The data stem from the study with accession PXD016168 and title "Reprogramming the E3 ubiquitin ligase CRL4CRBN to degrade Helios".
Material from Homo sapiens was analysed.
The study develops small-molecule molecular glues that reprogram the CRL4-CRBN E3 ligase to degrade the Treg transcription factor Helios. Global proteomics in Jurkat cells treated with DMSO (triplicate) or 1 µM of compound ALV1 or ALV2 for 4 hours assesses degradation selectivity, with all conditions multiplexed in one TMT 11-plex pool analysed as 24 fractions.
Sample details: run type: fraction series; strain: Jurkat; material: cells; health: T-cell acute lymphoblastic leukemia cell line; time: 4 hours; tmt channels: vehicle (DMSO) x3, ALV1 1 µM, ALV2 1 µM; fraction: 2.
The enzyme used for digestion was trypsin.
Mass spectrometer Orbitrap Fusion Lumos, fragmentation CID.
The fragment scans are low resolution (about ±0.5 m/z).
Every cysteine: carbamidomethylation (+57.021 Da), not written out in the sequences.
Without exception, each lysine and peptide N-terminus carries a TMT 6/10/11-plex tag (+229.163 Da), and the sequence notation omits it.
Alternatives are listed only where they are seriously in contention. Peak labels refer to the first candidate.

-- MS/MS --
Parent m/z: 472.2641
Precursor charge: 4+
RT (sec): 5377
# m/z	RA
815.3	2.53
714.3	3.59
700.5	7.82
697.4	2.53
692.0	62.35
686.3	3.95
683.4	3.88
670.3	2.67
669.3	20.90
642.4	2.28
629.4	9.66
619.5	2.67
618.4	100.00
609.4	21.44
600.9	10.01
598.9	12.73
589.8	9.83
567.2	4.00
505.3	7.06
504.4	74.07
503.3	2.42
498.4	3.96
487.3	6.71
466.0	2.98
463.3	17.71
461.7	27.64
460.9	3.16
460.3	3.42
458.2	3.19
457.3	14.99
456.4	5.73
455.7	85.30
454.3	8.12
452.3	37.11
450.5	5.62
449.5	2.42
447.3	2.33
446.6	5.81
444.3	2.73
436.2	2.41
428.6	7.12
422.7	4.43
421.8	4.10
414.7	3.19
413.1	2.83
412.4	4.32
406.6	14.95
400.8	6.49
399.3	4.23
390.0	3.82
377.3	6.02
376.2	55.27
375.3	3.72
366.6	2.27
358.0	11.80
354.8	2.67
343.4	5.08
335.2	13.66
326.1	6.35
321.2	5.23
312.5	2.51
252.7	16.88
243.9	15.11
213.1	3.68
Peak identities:
376.2  y1 +K
504.4  y2 +Q
252.7  y2(2+)
406.6  y8(3+)
457.3  b2 +LN
669.3  b4 +PD
335.2  b4(2+)
452.3  b6(2+) +PH
589.8  b8(2+) +FQ
618.4  b9(2+) +G
692.0  b10(2+) +F
609.4  y8(2+) or b9-H2O(2+)
377.3  y1 13C
458.2  b2 13C
505.3  y2 13C
670.3  b4 13C
Ranked matches:
#1 LNPDPHFQGFQK 99%
Mods: only the fixed ones
Elemental formula: C82[13C]8H134N20[15N]2O22
Monoisotopic mass: 1885.0252 Da
Precursor error: +1.1 ppm
Cleavages seen: 7 of 11
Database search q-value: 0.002
Protein's organism: Homo sapiens
Neutral mass: 1885.027 Da